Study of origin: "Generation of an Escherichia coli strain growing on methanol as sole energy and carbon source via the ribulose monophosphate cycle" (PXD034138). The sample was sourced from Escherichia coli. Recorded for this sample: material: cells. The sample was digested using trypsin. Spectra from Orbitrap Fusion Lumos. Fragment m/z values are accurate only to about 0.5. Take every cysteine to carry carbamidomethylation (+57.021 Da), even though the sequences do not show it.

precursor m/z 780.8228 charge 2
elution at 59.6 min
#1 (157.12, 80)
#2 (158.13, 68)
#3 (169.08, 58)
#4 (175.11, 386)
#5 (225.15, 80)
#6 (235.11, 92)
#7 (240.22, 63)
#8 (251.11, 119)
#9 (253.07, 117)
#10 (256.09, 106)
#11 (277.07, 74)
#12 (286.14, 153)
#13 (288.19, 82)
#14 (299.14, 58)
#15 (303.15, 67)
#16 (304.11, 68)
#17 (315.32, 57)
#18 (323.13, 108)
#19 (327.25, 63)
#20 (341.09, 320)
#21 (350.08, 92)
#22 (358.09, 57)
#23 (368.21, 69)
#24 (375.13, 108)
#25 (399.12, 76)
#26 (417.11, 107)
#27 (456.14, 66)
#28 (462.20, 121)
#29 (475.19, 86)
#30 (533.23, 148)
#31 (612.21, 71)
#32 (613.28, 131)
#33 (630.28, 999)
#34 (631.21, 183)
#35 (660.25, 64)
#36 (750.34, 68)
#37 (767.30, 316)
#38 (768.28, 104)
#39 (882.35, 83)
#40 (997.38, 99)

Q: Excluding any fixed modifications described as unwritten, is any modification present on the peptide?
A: Yep: cyclisation to pyroglutamate on the N-terminus.

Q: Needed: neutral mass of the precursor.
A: 1559.631 Da = 2 × (m/z − 1.00728).

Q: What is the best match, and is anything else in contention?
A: [Gln->pyro-Glu]-QSSMFDDHPASAER
Reliability: 0.99

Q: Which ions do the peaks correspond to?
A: 157.12 -> y1-18, 175.11 -> y1, 286.14 -> b3 or y2-18, 304.11 -> y2, 358.09 -> y3-17, 375.13 -> y3, 399.12 -> b4-18, 417.11 -> b4, 462.20 -> y4, 533.23 -> y5, 612.21 -> y6-18, 613.28 -> y6-17, 630.28 -> y6, 631.21 -> y6 M+1, 750.34 -> y7-17, 767.30 -> y7, 768.28 -> y7 M+1, 882.35 -> y8, 997.38 -> y9

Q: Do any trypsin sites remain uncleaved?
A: No.

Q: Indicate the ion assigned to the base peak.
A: Peak at m/z 630.28, assigned y6: the last 6 residues (PASAER), charge 1+.